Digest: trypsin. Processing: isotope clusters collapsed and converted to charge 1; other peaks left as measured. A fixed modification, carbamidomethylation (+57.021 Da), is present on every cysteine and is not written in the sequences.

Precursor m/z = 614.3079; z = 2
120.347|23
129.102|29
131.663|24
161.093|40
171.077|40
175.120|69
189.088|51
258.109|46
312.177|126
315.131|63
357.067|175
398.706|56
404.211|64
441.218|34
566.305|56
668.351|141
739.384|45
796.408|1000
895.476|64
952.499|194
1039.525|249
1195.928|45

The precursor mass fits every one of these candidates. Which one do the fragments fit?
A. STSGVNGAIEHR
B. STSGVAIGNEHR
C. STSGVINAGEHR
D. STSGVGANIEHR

D: STSGVGANIEHR. Matched ions (b and y): 9 for A, 9 for B, 9 for C and 11 for D.

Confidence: very strong, 99%
Marked peaks: {"796.408": "y7+", "1039.525": "y10+", "952.499": "y9+", "668.351": "y5+", "312.177": "y2+", "175.120": "y1+", "895.476": "y8+", "315.131": "b4-H2O+", "398.706": "y7++", "189.088": "b2+", "258.109": "b3-H2O+", "739.384": "y6+", "161.093": "a2+", "171.077": "b2-H2O+", "441.218": "y3+"}